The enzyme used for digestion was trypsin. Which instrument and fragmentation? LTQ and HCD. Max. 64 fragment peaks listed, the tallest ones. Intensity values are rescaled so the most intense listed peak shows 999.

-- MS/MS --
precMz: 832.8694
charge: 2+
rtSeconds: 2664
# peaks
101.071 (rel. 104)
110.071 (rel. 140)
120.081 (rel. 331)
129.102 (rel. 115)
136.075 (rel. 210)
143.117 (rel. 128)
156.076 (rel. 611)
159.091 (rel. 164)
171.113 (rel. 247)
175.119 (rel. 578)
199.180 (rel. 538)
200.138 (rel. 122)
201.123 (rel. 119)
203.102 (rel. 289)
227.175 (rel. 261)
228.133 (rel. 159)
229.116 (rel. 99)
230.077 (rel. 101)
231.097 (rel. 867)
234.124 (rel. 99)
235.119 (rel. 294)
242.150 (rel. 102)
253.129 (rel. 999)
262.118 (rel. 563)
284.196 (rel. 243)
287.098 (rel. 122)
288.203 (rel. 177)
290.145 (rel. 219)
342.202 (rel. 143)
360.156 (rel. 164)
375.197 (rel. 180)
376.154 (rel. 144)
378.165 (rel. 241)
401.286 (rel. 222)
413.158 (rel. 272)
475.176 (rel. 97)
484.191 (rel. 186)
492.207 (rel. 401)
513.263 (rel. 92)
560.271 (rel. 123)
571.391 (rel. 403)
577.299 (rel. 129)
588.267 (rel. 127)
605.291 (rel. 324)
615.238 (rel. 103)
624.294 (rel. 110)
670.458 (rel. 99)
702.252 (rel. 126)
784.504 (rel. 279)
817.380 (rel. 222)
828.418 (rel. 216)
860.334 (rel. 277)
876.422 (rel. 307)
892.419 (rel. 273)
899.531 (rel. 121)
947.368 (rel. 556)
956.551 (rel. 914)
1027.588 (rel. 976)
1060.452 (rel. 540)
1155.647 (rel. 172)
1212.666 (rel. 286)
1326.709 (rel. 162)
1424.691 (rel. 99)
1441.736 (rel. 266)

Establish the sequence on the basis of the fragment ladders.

The uncharged mass of the precursor at m/z 832.8694 (2+) is 1663.724 Da.

y series, read from the C-terminus, beginning at water plus a proton (19.018):
y1 156.076: +137.058 = H
y2 253.129: +97.053 = P
y3 413.158: +160.029 = C(+57.02)
y4 484.191: +71.033 = A
y5 615.238: +131.047 = M
y ion 860.334: +245.096 = a gap, perhaps M + N
y ion 947.368: +87.034 = S
y ion 1060.452: +113.084 = L/I
Mass difference, last y ion to MH+: 604.28 = unidentified residues

b-ion series, N-terminus onward, starting at 1.007 (a proton):
b2 231.097: +230.090 = a gap, perhaps E + T, or M + V
b3 378.165: +147.068 = F
b4 492.207: +114.042 = N
b5 605.291: +113.084 = L/I

From these steps alone: [230.090 Da]FNLLS[245.096 Da]MAC(cam)PH. Leu and Ile weigh the same, so both are written L.

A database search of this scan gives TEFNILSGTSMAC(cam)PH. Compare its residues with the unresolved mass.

The gap of 230.090 is TE, calculated 230.090.
The gap of 245.096 is GTS, calculated 245.101.
The peptide's calculated mass is 1663.733 Da.

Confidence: probable
Explained peaks: [(110.071, "imm. H"), (120.081, "imm. F"), (156.076, "y1"), (203.102, "a2"), (231.097, "b2"), (235.119, "y2-H2O"), (253.129, "y2"), (360.156, "b3-H2O"), (378.165, "b3"), (413.158, "y3"), (475.176, "b4-NH3"), (484.191, "y4"), (492.207, "b4"), (577.299, "a5"), (588.267, "b5-NH3"), (605.291, "b5"), (615.238, "y5"), (860.334, "y8"), (947.368, "y9"), (1060.452, "y10")]